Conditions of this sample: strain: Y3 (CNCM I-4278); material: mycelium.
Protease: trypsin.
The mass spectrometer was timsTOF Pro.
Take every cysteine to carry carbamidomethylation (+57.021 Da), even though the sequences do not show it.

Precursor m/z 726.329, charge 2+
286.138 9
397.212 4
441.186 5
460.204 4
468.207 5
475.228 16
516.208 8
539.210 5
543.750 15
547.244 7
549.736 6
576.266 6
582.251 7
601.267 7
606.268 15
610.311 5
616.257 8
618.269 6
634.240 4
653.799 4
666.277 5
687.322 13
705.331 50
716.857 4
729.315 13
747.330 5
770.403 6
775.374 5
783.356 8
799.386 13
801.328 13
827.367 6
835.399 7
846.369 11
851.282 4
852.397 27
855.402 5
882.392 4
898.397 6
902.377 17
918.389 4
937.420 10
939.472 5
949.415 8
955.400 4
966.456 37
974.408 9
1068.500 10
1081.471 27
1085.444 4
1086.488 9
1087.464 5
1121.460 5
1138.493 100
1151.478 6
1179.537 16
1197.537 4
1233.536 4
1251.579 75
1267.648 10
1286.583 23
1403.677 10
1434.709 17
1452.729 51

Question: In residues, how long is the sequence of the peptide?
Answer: 13 residues in total.

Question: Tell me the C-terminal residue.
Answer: Phenylalanine, symbol F.

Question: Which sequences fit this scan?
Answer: EALGDNFVMHTAF
Posterior probability: 99%
Could also be: n/a

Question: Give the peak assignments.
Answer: y4 at 475.228, y5 at 606.268, y6 at 705.331, y7 at 852.397, y8 at 966.456, y9 at 1081.471, y10 at 1138.493, y11 at 1251.579, b7 at 747.330, b12 at 1286.583, y6-H2O at 687.322, y8-NH3 at 949.415, y10-NH3 at 1121.460, b5-H2O at 468.207, b6-H2O at 582.251, b7-H2O at 729.315, b11-H2O at 1197.537, internal LGD at 286.138

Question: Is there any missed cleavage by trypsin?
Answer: Zero.

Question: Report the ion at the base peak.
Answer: The ion y10 accounts for m/z 1138.493: the last 10 residues (GDNFVMHTAF), charge 1+.